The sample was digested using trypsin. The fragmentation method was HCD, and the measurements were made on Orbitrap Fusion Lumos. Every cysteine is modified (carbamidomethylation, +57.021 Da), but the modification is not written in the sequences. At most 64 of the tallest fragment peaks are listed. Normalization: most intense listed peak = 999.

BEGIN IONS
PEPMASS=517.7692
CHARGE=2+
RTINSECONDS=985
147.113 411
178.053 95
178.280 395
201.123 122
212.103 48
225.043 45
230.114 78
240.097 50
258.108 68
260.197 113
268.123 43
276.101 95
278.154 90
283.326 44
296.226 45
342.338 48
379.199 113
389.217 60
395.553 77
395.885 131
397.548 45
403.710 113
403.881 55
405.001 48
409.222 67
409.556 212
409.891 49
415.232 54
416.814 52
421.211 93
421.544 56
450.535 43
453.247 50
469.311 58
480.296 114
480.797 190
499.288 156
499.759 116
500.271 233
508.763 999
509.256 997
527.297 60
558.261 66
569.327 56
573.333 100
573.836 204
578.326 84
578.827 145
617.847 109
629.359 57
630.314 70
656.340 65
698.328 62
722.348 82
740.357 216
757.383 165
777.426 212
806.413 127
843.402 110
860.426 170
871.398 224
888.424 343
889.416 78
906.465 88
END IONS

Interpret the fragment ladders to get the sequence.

The precursor is at m/z 517.7692, its charge is 2+, and its neutral mass is 1033.524 Da.

y series, C-terminal end first, starting from the mass of water plus a proton (19.018):
y1 147.113: +128.095 = K
y2 278.154: +131.041 = M
y3 379.199: +101.045 = T
y(n) 777.426: +398.227 = a stretch of undetermined residues
y(n) 906.465: +129.039 = E
Last y ion to MH+: 128.07 = Q

The b-ion series, read from the N-terminus, with a start of 1.007 (one proton):
b2 258.108: +257.101 = a gap (could be A + W, or C(+57.02) + P, or E + Q, in either order)
b4 527.297: +269.189 = a gap (could be L/I + R, in either order)
b5 656.340: +129.043 = E
b6 757.383: +101.043 = T
b7 888.424: +131.041 = M
Between the last b ion and the whole peptide (MH+ - H2O): 128.10 = K

From these steps alone: QE[gap 269.189]ETMK.

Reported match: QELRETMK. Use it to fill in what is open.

LR weighs 269.185, for the gap of 269.189.
Whole peptide: calculated 1033.523 Da, measured 1033.524.

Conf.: 0.99
Explained peaks: y1+ (147.11), y2+ (278.15), y3+ (379.20), y6+ (777.43), y6++ (389.22), y7+ (906.47), b2+ (258.11), b4+ (527.30), b5+ (656.34), b6+ (757.38), b7+ (888.42), b2-H2O+ (240.10), b6-NH3+ (740.36), b7-NH3+ (871.40), a2+ (230.11), a7+ (860.43), parent-H2O++ (508.76), parent-NH3++ (509.26)